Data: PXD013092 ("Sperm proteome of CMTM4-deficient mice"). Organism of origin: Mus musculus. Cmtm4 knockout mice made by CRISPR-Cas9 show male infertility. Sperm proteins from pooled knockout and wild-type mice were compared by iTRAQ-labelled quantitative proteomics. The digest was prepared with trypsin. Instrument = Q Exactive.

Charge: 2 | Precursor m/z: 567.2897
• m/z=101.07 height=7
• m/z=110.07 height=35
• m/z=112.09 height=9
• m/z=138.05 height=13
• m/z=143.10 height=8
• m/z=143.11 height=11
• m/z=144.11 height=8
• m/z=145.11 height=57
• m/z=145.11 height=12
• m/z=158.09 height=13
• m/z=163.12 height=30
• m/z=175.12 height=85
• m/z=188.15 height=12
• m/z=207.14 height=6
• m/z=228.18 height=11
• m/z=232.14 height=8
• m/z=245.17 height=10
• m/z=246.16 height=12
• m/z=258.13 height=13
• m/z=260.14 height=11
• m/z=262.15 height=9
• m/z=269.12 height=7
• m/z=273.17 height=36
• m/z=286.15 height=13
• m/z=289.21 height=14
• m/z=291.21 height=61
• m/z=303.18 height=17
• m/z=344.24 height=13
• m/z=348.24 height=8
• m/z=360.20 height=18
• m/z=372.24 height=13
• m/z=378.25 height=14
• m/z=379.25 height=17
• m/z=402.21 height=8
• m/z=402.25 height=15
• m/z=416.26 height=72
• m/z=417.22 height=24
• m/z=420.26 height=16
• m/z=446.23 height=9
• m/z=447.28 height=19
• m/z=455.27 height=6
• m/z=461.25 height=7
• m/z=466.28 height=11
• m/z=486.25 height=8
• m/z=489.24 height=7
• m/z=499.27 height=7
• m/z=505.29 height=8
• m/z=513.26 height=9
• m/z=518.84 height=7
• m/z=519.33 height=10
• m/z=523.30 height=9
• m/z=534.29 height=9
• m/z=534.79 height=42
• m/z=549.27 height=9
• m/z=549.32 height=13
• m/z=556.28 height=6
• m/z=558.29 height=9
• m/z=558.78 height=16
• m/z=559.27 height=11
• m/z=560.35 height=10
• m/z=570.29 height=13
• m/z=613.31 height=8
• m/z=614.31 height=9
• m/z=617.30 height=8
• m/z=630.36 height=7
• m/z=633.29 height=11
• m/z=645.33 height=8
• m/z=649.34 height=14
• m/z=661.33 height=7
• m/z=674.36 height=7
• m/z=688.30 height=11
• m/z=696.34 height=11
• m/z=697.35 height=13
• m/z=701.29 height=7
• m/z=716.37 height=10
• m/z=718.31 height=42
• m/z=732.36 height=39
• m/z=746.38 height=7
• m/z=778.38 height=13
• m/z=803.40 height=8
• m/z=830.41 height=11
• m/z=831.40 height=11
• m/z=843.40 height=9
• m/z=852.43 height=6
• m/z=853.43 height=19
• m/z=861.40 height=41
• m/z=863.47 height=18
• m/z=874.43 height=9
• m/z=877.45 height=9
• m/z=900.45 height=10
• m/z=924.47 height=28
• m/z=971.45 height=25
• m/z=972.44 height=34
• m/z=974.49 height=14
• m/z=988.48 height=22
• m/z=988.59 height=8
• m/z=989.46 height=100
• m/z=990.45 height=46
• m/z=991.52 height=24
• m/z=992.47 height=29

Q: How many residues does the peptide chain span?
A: The peptide has 9 residues.

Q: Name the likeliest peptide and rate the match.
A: (+144.10)-QESGGDLQR (prob. 90%)

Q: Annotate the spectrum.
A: Q immonium at 101.07; R-NH3 immonium at 112.09; tag ion at 145.11; y1-NH3+ at 158.09; y1+ at 175.12; a1+ at 245.17; b1+ at 273.17; y2-NH3+ at 286.15; y2+ at 303.18; b2+ at 402.21; y3+ at 416.26; a3+ at 461.25; b3+ at 489.24; prec-H2O++ at 558.29; prec-NH3++ at 558.78; y6+ at 645.33; b6-NH3+ at 701.29; b6+ at 718.31; y7+ at 732.36; a7+ at 803.40; b7+ at 831.40; y8-H2O+ at 843.40; y8+ at 861.40

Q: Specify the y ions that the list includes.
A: y1, y2, y3, y6, y7 and y8.

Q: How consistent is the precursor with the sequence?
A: By calculation the m/z is 567.2870, which means an error of +4.8 ppm.

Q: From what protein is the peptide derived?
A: Integrin alpha-3 (Itga3, Q62470), residues 287 to 295.

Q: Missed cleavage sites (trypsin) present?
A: No, none.